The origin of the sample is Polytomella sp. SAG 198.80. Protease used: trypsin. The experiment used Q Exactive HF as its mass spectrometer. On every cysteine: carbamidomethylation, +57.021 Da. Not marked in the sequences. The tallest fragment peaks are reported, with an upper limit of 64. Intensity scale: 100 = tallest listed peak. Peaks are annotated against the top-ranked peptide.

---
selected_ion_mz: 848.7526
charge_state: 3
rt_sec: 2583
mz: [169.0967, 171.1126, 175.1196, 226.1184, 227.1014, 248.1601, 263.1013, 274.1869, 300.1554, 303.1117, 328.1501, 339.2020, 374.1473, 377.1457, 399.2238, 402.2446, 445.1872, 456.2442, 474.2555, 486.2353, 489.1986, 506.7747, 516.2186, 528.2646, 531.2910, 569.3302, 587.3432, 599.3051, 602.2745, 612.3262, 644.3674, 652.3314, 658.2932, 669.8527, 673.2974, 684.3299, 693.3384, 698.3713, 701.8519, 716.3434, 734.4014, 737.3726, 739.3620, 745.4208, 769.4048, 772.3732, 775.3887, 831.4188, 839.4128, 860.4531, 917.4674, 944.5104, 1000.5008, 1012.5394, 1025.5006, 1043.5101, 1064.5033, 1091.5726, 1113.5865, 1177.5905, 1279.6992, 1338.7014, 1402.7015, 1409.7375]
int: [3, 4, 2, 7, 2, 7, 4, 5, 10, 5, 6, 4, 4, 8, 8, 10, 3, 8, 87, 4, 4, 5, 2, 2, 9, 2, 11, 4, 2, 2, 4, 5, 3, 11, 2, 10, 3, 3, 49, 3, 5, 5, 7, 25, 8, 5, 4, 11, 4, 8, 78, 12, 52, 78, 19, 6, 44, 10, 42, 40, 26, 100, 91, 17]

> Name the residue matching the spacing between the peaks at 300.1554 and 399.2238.
The residue mass of valine (V) is 99.0684, which matches the gap of 99.0684.

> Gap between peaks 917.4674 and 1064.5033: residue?
Spacing 147.0359 -> methionine (M) with oxidation, residue mass 147.0354.

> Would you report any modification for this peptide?
Yes. Modification(s): oxidation on M16.

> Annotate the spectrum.
171.1126 = b2 | 175.1196 = y1 | 300.1554 = b3 | 303.1117 = internal-AAC | 339.2020 = internal-PQL | 374.1473 = internal-AACA | 399.2238 = b4 | 402.2446 = y4 | 486.2353 = internal-PQLM[Oxidation] | 531.2910 = y5 | 644.3674 = y6 | 669.8527 = y13-CH4SO^2 | 693.3384 = y13-NH3^2 | 698.3713 = b7 | 701.8519 = y13^2 | 737.3726 = y14^2 | 745.4208 = y7 | 769.4048 = b8 | 860.4531 = y8 | 917.4674 = y9 | 1000.5008 = y10-CH4SO | 1064.5033 = y10 | 1113.5865 = y11-CH4SO | 1177.5905 = y11 | 1338.7014 = y13-CH4SO | 1402.7015 = y13 | 1409.7375 = y14-CH4SO

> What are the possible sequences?
GLEVVEAACAAAPQLM[Oxidation]GDTIEGVAR
Estimated probability: 98%